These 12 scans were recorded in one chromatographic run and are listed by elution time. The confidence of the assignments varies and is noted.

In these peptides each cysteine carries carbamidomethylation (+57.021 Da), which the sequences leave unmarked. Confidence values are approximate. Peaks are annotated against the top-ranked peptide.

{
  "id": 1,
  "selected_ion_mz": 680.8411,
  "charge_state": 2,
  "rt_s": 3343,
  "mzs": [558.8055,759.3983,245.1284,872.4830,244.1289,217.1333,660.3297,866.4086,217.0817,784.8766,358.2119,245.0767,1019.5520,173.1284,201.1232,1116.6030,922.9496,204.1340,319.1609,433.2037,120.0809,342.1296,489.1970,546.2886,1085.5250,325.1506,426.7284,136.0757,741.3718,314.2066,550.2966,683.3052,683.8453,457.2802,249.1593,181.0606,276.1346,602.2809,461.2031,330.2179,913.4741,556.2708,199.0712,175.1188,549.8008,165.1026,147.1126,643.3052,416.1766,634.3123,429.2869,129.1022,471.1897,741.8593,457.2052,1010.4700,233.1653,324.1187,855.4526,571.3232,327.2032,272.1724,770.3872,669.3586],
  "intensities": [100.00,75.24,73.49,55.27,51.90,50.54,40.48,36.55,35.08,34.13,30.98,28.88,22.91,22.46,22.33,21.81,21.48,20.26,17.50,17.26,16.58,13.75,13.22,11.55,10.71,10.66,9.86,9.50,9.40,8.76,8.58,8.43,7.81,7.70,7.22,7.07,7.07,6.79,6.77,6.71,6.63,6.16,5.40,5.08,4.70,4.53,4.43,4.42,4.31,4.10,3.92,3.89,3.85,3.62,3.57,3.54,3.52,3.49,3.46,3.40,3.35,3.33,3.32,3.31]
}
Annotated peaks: 147.1126 = y1; 204.1340 = y2; 319.1609 = y3; 433.2037 = y4; 546.2886 = y5; 660.3297 = y6; 759.3983 = y7; 872.4830 = y8; 1019.5520 = y9; 1116.6030 = y10; 558.8055 = y10++; 245.0767 = b2; 342.1296 = b3; 489.1970 = b4; 602.2809 = b5; 129.1022 = y1-H2O; 416.1766 = y4-NH3; 643.3052 = y6-NH3; 855.4526 = y8-NH3; 550.2966 = y10-NH3++; 324.1187 = b3-H2O; 471.1897 = b4-H2O; 217.0817 = a2; 461.2031 = a4; 217.1333 = int PF-CO; 245.1284 = int PF; 327.2032 = int IVN; 358.2119 = int PFI; 457.2052 = int NLNN(+0.98); 457.2802 = int PFIV; 571.3232 = int PFIVN; 120.0809 = imm. F
Sequence: DEPFIVNLNN(+0.98)GK
Probability: 99%
Calculated monoisotopic mass: 1359.6670 Da
Explained intensity: 67%
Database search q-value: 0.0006
Taxon: Synechocystis sp.

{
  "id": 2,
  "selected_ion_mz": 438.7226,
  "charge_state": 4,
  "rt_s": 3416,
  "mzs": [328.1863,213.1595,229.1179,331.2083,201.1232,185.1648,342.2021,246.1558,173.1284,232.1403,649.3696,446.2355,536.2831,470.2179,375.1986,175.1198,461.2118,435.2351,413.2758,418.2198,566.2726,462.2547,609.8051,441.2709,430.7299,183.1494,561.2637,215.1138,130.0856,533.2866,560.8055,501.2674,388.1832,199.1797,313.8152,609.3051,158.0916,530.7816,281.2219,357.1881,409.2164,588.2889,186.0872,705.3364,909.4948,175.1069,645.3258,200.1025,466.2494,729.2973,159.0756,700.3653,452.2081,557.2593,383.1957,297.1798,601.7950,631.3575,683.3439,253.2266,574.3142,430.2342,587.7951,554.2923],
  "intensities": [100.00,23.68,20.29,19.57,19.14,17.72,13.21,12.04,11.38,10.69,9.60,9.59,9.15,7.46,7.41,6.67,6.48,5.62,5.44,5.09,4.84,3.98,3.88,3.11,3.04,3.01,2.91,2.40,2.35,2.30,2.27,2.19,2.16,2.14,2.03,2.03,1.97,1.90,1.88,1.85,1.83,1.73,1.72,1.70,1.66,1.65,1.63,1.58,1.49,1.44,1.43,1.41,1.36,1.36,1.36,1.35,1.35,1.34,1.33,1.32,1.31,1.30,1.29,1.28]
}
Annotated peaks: 175.1198 = y1; 232.1403 = y2; 331.2083 = y3; 462.2547 = y4; 533.2866 = y5; 729.2973 = y7; 470.2179 = y9++; 388.1832 = b4; 501.2674 = b5; 700.3653 = b7; 158.0916 = y1-NH3; 215.1138 = y2-NH3; 461.2118 = y9-H2O++; 554.2923 = b6-H2O; 683.3439 = b7-NH3; 175.1069 = a2
Sequence: TTGQIAQIPIGDAMVGR + an aluminium ion in place of three protons (+23.958 Da) (site open)
Probability: 90%
Taxon: Synechocystis sp.

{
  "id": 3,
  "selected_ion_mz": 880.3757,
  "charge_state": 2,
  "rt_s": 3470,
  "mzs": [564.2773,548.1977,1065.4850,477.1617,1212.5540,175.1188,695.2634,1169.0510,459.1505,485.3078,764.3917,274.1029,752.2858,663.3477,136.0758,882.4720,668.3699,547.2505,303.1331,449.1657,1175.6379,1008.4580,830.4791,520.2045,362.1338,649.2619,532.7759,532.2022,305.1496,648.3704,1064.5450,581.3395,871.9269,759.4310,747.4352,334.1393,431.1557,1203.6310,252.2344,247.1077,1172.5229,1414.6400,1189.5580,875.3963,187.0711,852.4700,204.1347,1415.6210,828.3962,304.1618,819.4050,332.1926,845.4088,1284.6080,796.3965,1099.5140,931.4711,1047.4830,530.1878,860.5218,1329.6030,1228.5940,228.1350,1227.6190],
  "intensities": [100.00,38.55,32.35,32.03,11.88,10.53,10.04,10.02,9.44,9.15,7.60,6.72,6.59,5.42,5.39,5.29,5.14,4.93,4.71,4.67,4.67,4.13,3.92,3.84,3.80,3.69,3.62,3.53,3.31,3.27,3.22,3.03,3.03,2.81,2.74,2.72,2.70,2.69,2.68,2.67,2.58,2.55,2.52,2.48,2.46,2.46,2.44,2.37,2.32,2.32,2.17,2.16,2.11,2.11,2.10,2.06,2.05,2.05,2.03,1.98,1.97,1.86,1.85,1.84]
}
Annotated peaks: 175.1188 = y1; 304.1618 = y2; 564.2773 = y4; 663.3477 = y5; 764.3917 = y6; 1008.4580 = y8; 1065.4850 = y9; 1212.5540 = y10; 477.1617 = b4; 548.1977 = b5; 695.2634 = b6; 752.2858 = b7; 547.2505 = y4-NH3; 1047.4830 = y9-H2O; 362.1338 = b3-H2O; 459.1505 = b4-H2O; 530.1878 = b5-H2O; 449.1657 = a4; 520.2045 = a5; 187.0711 = int GE; 334.1393 = int FGE; 136.0758 = imm. Y
Sequence: EYSD(-18.01)AFGEDTVPYER
Probability: 55%
Other contenders: EYS(-18.01)DAFGEDTVPYER - 20%; E(-18.01)YSDAFGEDTVPYER - 10%
Taxon: Synechocystis sp.

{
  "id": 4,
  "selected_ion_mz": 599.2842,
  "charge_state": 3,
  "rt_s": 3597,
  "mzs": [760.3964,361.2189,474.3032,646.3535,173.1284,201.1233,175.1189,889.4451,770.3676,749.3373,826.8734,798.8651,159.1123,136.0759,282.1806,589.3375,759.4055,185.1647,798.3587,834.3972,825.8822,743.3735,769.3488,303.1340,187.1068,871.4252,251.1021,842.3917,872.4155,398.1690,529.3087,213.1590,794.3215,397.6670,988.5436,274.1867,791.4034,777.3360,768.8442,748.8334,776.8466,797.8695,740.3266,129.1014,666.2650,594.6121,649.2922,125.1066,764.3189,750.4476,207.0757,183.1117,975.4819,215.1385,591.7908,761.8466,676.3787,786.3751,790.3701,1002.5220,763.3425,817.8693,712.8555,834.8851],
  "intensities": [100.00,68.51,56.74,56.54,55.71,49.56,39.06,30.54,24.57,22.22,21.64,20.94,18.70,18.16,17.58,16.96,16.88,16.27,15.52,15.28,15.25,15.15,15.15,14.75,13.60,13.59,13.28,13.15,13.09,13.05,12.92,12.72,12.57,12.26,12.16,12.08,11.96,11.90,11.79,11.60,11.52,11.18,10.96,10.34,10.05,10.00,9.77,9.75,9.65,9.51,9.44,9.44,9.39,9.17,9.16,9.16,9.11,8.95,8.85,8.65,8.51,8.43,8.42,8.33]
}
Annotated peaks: 175.1189 = y1; 274.1867 = y2; 361.2189 = y3; 474.3032 = y4; 589.3375 = y5; 646.3535 = y6; 760.3964 = y7; 889.4451 = y8; 1002.5220 = y9; 748.8334 = y13++; 798.3587 = y14++; 201.1233 = b2; 666.2650 = b6; 794.3215 = b7; 743.3735 = y7-NH3; 871.4252 = y8-H2O; 872.4155 = y8-NH3; 740.3266 = y13-NH3++; 183.1117 = b2-H2O; 282.1806 = b3-H2O; 173.1284 = a2; 159.1123 = int SV-CO; 187.1068 = int SV; 798.8651 = y14++ isotope
Sequence: LSVAEIQLENGDISVR and an iron(III) ion in place of three protons (+52.911 Da), position not fixed by the fragments
Probability: 90%
Taxon: Synechocystis sp.

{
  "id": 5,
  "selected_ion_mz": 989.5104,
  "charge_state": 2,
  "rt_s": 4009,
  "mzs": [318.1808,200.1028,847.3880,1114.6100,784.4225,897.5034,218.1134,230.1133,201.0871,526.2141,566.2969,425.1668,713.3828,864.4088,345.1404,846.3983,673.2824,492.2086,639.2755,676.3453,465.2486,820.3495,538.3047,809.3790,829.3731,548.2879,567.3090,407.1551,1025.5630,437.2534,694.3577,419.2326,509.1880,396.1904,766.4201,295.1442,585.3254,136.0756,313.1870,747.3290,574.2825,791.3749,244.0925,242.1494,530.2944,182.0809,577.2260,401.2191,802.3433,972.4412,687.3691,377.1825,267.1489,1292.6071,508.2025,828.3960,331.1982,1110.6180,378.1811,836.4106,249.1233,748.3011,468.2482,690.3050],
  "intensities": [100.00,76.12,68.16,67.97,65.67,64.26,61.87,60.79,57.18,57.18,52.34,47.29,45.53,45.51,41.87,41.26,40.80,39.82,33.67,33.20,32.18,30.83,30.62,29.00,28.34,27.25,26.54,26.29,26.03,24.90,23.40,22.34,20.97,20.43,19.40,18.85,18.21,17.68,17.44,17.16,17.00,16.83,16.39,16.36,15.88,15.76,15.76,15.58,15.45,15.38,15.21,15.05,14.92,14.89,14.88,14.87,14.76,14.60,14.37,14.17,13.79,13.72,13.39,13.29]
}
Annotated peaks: 218.1134 = y2; 331.1982 = y3; 530.2944 = y5; 1114.6100 = y11; 508.2025 = b4; 864.4088 = b8; 200.1028 = y2-H2O; 201.0871 = y2-NH3; 313.1870 = y3-H2O; 713.3828 = y7-NH3; 577.2260 = b5-H2O; 690.3050 = b6-H2O; 747.3290 = b7-H2O; 846.3983 = b8-H2O; 847.3880 = b8-NH3; 836.4106 = a8; 585.3254 = int PISSTV; 136.0756 = imm. Y
Sequence: ETYNSLGVPISSTVQAIQA
Probability: 90%
Calculated monoisotopic mass: 1977.0055 Da
Explained intensity: 32%
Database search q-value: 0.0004
Taxon: Synechocystis sp.
Peptide ends: one end was not made by the enzyme

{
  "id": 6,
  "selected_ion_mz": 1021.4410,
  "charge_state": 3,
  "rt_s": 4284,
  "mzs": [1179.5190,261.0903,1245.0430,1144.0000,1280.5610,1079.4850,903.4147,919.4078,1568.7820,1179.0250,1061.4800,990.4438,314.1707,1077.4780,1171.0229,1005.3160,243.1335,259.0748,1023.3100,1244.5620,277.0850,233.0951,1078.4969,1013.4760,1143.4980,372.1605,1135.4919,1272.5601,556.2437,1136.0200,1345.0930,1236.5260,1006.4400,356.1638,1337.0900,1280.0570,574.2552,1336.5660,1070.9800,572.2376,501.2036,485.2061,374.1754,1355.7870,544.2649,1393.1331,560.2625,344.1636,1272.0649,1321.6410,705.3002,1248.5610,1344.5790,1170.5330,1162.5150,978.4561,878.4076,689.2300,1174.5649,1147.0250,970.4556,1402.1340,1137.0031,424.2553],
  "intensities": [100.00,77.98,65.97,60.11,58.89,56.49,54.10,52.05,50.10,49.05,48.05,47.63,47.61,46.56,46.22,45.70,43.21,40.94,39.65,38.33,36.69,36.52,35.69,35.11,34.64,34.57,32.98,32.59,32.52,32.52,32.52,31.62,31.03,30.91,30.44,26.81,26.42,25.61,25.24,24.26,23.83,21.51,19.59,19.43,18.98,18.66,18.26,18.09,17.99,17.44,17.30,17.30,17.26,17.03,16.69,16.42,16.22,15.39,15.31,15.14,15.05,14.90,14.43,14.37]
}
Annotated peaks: 560.2625 = y4; 919.4078 = y7; 1006.4400 = y8; 1077.4780 = y9; 978.4561 = y17++; 1079.4850 = y19++; 1144.0000 = y20++; 1179.5190 = y21++; 1245.0430 = y22++; 1280.5610 = y23++; 1345.0930 = y24++; 261.0903 = b2; 374.1754 = b3; 574.2552 = b5; 705.3002 = b6; 1070.9800 = y19-NH3++; 1135.4919 = y20-NH3++; 1171.0229 = y21-NH3++; 1236.5260 = y22-NH3++; 1248.5610 = y23-CH4SO++; 1336.5660 = y24-NH3++; 356.1638 = b3-H2O; 485.2061 = b4-H2O; 556.2437 = b5-H2O; 233.0951 = a2; 243.1335 = int IE; 314.1707 = int IEA
Sequence: EMIEAMAEDSSLN(+0.98)STDFIASPFDHM(+15.99)TR
Probability: 70%
Other contenders: EMIEAMAEDSSLN(+0.98)STDFIASPFDH(+15.99)MTR - 5%; something unlisted - 25%

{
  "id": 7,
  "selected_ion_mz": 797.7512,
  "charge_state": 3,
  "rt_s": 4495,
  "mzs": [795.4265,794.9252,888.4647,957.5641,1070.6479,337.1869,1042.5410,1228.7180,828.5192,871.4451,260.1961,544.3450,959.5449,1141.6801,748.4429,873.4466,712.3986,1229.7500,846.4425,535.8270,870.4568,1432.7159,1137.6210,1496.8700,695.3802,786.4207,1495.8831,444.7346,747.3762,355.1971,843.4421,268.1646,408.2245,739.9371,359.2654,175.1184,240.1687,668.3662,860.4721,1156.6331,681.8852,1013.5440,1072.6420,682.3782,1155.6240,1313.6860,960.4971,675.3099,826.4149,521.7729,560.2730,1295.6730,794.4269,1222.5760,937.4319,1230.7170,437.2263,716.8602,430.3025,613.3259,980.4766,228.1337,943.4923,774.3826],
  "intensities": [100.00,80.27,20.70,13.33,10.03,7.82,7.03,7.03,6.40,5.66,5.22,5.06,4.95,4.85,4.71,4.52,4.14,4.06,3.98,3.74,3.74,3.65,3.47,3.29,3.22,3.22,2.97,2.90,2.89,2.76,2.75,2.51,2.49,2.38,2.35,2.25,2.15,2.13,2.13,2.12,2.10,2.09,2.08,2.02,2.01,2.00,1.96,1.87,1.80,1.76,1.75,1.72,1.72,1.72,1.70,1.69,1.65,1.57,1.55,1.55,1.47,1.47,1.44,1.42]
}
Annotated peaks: 175.1184 = y1; 873.4466 = y7; 437.2263 = y7++; 960.4971 = y8; 1222.5760 = y10; 1432.7159 = y12; 716.8602 = y12++; 747.3762 = b7; 846.4425 = b8; 959.5449 = b9
Sequence: PHENVVAVLPIDFSPEVEPFR
Probability: 65%
Other contenders: something unlisted - 35%

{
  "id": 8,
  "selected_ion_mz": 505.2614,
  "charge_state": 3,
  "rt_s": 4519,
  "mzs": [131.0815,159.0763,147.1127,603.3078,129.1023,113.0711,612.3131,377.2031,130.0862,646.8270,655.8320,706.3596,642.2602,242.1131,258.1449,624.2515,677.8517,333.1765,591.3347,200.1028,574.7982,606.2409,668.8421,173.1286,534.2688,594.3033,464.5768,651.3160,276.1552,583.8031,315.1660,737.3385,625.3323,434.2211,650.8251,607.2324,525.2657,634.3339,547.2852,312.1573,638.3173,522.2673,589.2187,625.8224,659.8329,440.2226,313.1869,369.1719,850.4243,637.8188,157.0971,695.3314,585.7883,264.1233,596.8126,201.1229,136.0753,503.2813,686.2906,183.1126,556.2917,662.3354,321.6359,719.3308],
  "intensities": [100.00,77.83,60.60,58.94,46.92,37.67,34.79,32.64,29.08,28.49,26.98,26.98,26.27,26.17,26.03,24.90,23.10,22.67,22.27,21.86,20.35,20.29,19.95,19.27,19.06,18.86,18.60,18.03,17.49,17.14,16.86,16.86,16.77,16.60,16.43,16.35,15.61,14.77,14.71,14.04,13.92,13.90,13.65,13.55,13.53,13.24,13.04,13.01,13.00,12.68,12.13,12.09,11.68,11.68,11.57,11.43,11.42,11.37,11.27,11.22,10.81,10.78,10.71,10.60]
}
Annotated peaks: none made
Sequence: unassigned

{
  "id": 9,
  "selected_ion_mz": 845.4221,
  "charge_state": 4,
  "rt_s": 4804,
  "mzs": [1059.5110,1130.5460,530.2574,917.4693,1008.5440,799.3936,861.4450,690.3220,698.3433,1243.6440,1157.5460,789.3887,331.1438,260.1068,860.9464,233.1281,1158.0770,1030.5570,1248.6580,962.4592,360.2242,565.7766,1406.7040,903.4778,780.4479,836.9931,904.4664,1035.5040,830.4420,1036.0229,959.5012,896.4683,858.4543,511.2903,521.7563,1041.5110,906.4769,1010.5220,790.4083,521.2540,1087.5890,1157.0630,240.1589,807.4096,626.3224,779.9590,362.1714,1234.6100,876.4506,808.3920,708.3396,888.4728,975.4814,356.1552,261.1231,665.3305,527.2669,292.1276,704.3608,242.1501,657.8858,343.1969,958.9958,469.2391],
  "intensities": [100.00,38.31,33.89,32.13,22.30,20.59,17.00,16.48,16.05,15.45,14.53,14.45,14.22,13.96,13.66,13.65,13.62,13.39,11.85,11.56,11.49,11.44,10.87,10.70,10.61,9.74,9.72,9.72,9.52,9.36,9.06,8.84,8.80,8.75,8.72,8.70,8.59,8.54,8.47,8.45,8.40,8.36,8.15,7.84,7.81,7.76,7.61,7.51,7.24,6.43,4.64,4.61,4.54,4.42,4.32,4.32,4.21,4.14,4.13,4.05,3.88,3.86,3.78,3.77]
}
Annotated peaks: 356.1552 = y3; 469.2391 = y4; 698.3433 = y7; 799.3936 = y8; 962.4592 = y9; 1059.5110 = y10; 530.2574 = y10++; 1130.5460 = y11; 565.7766 = y11++; 1243.6440 = y12; 1406.7040 = y13; 958.9958 = y18++; 260.1068 = b3; 331.1438 = b4; 708.3396 = b7; 807.4096 = b8; 906.4769 = b9; 1041.5110 = y10-H2O; 521.2540 = y10-H2O++; 1157.0630 = y22-H2O++; 1157.5460 = y22-NH3++; 690.3220 = b7-H2O; 789.3887 = b8-H2O; 888.4728 = b9-H2O; 959.5012 = b10-H2O; 1030.5570 = b11-H2O; 233.1281 = int PY-CO; 242.1501 = int LQ; 261.1231 = int PY; 292.1276 = int QY; 343.1969 = int TLQ; 362.1714 = int PYT; 511.2903 = int PATLQ; 521.7563 = y10-H2O++ isotope
Sequence: GAMAYTIVVAANANDPATLQYLAPYTGATLAEH
Probability: 90%
Calculated monoisotopic mass: 3377.6602 Da
Explained intensity: 61%
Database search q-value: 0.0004
Taxon: Synechocystis sp.
Peptide ends: one end was not made by the enzyme

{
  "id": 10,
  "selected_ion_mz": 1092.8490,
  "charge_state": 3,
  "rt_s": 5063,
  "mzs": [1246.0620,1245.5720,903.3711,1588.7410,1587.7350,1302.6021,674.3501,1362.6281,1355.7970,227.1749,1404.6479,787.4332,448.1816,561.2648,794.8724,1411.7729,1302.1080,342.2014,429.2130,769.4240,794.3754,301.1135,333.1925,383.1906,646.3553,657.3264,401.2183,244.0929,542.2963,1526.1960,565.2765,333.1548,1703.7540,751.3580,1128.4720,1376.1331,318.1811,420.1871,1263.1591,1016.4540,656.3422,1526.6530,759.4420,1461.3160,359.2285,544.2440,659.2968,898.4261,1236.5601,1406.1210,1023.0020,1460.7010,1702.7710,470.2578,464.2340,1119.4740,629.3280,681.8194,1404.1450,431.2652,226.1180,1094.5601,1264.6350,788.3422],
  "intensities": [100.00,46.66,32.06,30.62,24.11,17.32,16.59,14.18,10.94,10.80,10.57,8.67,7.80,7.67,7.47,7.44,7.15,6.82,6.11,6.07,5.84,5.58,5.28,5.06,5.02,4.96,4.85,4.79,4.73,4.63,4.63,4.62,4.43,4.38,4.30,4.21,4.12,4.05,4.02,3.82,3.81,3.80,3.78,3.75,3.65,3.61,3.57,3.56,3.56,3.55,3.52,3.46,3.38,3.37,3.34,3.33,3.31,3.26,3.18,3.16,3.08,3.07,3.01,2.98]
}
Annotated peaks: 333.1925 = y2; 464.2340 = y3; 565.2765 = y4; 751.3580 = y5; 898.4261 = y6; 1362.6281 = y10; 681.8194 = y10++; 1587.7350 = y12; 794.3754 = y12++; 1702.7710 = y13; 1245.5720 = y20++; 1302.1080 = y21++; 1404.1450 = y23++; 227.1749 = b2; 342.2014 = b3; 470.2578 = b4; 674.3501 = b6; 787.4332 = b7; 1236.5601 = y20-H2O++; 656.3422 = b6-H2O; 657.3264 = b6-NH3; 769.4240 = b7-H2O; 646.3553 = a6; 759.4420 = a7; 301.1135 = int DQG; 318.1811 = int GFI; 333.1548 = int QGF; 383.1906 = int PGVE; 448.1816 = int DQGF; 794.8724 = y12++ isotope; 1302.6021 = y21++ isotope; 1588.7410 = y12 isotope
Sequence: LLDQGFIPGVEFEEDPQPETHFWTMWK
Probability: 99%
Calculated monoisotopic mass: 3275.5274 Da
Explained intensity: 51%
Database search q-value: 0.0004
Taxon: Synechocystis sp.
Peptide ends: one end was not made by the enzyme

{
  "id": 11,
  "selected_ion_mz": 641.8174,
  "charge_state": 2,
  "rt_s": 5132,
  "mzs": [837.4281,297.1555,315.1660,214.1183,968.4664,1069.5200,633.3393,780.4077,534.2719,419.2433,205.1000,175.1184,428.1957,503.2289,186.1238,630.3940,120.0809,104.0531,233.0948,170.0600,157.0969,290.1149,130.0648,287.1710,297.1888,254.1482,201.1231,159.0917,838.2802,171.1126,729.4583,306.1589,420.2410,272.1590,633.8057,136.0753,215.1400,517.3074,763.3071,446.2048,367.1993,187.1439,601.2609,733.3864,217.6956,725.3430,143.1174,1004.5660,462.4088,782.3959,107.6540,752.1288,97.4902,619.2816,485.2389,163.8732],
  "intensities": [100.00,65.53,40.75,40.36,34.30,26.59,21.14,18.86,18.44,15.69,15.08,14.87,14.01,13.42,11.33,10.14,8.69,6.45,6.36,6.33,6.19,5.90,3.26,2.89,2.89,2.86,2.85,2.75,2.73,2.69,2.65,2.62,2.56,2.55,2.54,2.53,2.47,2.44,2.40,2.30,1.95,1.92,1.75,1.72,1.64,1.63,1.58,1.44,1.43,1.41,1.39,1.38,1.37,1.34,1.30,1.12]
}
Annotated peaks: 175.1184 = y1; 306.1589 = y2; 419.2433 = y3; 534.2719 = y4; 633.3393 = y5; 780.4077 = y6; 837.4281 = y7; 968.4664 = y8; 1069.5200 = y9; 214.1183 = b2; 315.1660 = b3; 446.2048 = b4; 503.2289 = b5; 297.1555 = b3-H2O; 428.1957 = b4-H2O; 186.1238 = a2; 287.1710 = a3; 187.1439 = int IT-CO; 205.1000 = int TM-CO; 215.1400 = int IT; 233.0948 = int TM; 290.1149 = int TMG; 104.0531 = imm. M; 120.0809 = imm. F
Sequence: (+43.01)-GITMGFVDLMR
Probability: 90%
Calculated monoisotopic mass: 1281.6210 Da
Explained intensity: 86%
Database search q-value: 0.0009
Taxon: Synechocystis sp.

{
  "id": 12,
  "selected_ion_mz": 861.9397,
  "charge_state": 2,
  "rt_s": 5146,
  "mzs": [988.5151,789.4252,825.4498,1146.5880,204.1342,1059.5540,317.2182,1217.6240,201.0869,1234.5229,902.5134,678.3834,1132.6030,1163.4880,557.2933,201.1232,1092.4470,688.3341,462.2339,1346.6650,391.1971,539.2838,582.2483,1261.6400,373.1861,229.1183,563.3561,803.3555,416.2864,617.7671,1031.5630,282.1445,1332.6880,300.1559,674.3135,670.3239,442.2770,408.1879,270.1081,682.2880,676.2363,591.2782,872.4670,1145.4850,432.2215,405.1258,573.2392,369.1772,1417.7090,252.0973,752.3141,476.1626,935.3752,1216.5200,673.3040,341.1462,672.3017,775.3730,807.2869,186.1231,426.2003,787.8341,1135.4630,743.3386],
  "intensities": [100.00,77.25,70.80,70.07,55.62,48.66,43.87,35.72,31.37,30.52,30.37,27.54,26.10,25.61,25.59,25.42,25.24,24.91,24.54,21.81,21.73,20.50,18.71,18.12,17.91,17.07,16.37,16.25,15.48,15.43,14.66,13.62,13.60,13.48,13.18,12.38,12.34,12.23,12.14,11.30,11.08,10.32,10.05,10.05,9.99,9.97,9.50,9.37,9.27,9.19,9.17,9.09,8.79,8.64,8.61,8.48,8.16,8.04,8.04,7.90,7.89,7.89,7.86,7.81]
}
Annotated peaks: 432.2215 = y3; 789.4252 = y6; 902.5134 = y7; 1031.5630 = y8; 1132.6030 = y9; 1261.6400 = y10; 1332.6880 = y11; 391.1971 = b3; 462.2339 = b4; 591.2782 = b5; 775.3730 = y13-NH3++; 373.1861 = b3-H2O; 674.3135 = b6-H2O; 803.3555 = b7-H2O
Sequence: (+43.01)-LSFAETELPLFEQR
Probability: 55%
Other contenders: something unlisted - 45%

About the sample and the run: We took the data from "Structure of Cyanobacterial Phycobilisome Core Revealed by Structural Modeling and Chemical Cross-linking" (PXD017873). Sample species: Synechocystis sp. PCC 6803 substr. GT-S. The study aims to model the structure of the cyanobacterial phycobilisome core and its coupling to the photosystems. Isolated phycobilisome core preparations were cross-linked with an isotope-coded cross-linker, and the cross-links were identified by mass spectrometry. The cross-link restraints were combined with homology modeling. Recorded for this sample: treatment: BS3 chemical cross-linking. Digest: trypsin. Spectra were acquired on Q Exactive HF.